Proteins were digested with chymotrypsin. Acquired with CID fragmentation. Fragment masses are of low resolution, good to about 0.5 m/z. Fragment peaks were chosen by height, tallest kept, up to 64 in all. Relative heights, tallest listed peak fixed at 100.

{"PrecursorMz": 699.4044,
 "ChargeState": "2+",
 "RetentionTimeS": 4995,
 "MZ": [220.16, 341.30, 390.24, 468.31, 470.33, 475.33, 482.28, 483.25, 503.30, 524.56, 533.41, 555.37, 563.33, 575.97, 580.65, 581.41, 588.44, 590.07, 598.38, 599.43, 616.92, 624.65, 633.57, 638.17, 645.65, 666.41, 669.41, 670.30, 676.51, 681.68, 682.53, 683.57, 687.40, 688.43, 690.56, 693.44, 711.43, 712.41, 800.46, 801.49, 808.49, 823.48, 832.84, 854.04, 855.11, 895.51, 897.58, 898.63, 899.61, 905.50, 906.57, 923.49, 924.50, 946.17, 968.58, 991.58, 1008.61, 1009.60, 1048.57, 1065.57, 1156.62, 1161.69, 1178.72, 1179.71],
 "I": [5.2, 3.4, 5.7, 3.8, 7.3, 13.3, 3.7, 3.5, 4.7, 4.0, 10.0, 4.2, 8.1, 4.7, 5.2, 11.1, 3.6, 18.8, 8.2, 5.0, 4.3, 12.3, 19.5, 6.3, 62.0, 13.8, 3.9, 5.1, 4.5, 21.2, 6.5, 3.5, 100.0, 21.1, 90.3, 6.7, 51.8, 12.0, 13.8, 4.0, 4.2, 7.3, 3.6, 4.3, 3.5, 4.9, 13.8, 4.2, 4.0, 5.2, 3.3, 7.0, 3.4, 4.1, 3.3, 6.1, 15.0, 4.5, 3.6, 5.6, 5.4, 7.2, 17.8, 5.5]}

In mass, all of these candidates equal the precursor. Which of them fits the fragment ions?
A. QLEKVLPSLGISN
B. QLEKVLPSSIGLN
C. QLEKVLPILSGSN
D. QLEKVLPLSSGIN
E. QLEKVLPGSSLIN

The answer is A.

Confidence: confident
Peaks accounted for:
ion	m/z
y2	220.16
y4	390.24
b4-17	482.28
y5	503.30
b10^2	533.41
b5-17	581.41
b11^2	590.07
b5	598.38
b12^2	633.57
y7-18	669.41
y7-17	670.30
y7	687.40
y7 13C	688.43
precursor-18^2	690.56
b6-18	693.44
b6	711.43
b6 13C	712.41
y8	800.46
y8 13C	801.49
b7	808.49
b8	895.51
b9-17	991.58
b9	1008.61
b10-17	1048.57
b10	1065.57
y11	1156.62
b11-17	1161.69
b11	1178.72
b11 13C	1179.71